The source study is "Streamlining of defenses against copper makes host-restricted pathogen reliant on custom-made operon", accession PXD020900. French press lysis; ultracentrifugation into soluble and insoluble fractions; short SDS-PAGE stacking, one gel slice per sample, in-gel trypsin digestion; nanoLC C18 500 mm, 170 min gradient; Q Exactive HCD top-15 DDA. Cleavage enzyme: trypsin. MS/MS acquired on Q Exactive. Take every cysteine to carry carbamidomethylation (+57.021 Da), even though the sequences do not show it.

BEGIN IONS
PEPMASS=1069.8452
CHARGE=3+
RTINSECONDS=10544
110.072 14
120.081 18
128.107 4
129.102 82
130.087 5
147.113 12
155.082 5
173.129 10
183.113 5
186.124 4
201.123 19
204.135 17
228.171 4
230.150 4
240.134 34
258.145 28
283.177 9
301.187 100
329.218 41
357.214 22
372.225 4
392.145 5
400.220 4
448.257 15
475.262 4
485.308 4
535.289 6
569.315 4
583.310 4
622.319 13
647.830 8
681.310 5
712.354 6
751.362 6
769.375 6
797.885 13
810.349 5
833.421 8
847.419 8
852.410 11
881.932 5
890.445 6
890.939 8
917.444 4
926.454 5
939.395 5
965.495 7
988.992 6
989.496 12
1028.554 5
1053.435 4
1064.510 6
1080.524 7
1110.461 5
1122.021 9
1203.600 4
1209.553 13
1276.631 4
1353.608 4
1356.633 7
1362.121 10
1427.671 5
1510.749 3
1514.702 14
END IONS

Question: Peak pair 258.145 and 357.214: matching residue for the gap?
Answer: The residue matching the gap of 99.069 is valine (V), residue mass 99.068.

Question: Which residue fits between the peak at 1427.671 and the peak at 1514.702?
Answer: The separation is 87.031, consistent with serine (S) at residue mass 87.032.

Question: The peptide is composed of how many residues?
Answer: 30 residues.

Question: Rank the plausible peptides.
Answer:
- VTGVKPGFNQHEENGVSAFEDITESSFPGK: 99%

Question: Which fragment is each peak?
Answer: {"Imm-H": 110.072, "Imm-F": 120.081, "y1-H2O+": 129.102, "y1-NH3+": 130.087, "y1+": 147.113, "internal-PG": 155.082, "a2+": 173.129, "b2-H2O+": 183.113, "y2-H2O+": 186.124, "b2+": 201.123, "y2+": 204.135, "internal-VK": 228.171, "a3+": 230.150, "b3-H2O+": 240.134, "b3+": 258.145, "y3-H2O+": 283.177, "y3+": 301.187, "a4+": 329.218, "b4+": 357.214, "internal-FED": 392.145, "y4+": 448.257, "b5+": 485.308, "y5+": 535.289, "b11++": 583.310, "y6+": 622.319, "b12++": 647.830, "internal-PGFNQH": 681.310, "b13++": 712.354, "y7+": 751.362, "b14++": 769.375, "b15++": 797.885, "b16++": 847.419, "y8+": 852.410, "b17-H2O++": 881.932, "b17++": 890.939, "b18-H2O++": 917.444, "b18++": 926.454, "y9+": 965.495, "b10+": 1028.554, "b20++": 1064.510, "y10+": 1080.524, "b21++": 1122.021, "y25-NH3++": 1353.608, "y12+": 1356.633, "y25++": 1362.121, "y13+": 1427.671, "y14+": 1514.702}

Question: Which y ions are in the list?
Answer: y1, y2, y3, y4, y5, y6, y7, y8, y9, y10, y12, y13, y14 and y25.